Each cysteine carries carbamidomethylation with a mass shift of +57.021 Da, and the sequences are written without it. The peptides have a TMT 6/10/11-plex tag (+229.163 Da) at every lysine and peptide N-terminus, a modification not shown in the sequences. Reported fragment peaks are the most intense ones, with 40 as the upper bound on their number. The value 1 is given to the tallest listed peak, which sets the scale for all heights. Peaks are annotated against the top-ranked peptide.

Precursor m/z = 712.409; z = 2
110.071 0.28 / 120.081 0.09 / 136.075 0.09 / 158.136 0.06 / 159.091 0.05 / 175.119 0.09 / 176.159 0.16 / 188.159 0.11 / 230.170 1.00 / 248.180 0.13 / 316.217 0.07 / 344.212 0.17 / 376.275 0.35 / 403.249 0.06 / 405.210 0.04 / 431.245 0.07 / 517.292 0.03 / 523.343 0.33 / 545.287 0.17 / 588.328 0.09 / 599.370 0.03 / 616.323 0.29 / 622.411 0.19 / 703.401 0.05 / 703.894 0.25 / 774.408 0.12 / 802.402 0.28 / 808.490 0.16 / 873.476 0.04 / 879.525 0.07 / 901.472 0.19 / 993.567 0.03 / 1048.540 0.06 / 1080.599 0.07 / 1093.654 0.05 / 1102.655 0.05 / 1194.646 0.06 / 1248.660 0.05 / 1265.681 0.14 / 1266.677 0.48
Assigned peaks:
| m/z | ion |
|---|---|
| 376.275 | y1 +K |
| 523.343 | y2 +F |
| 622.411 | y3 +V |
| 808.490 | y4 +W |
| 879.525 | y5 +A |
| 993.567 | y6 +N |
| 1080.599 | y7 +S |
| 344.212 | b1 +N |
| 431.245 | b2 +S |
| 545.287 | b3 +N |
| 616.323 | b4 +A |
| 802.402 | b5 +W |
| 901.472 | b6 +V |
| 1048.540 | b7 +F |
| 316.217 | a1 |
| 403.249 | a2 |
| 517.292 | a3 |
| 588.328 | a4 |
| 774.408 | a5 |
| 873.476 | a6 |
| 703.401 | prec-H2O++ |
| 703.894 | prec-NH3++ |
| 120.081 | F immonium |
| 159.091 | W immonium |
| 230.170 | cleaved tag |
Suggested sequence: NSNAWVFK
ID confidence: 0.99
Runners-up: none
PTMs: only the fixed ones | Chemical formula: C61[13C]8H104N14[15N]2O16 | Calculated monoisotopic mass: 1422.8025 Da | Share of listed intensity explained: 70% | Bonds covered: 7 of 7 | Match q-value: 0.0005 | Source protein: Carboxylic ester hydrolase (NEMVEDRAFT_v1g112355, A7SBL2) | Taxon: Nematostella vectensis

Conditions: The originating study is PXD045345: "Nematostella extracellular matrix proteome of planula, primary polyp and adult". The biological material was derived from Nematostella vectensis. Experimental condition: material: decellularized mesoglea (extracellular matrix). The digest was prepared with trypsin. The spectra were recorded on Q Exactive.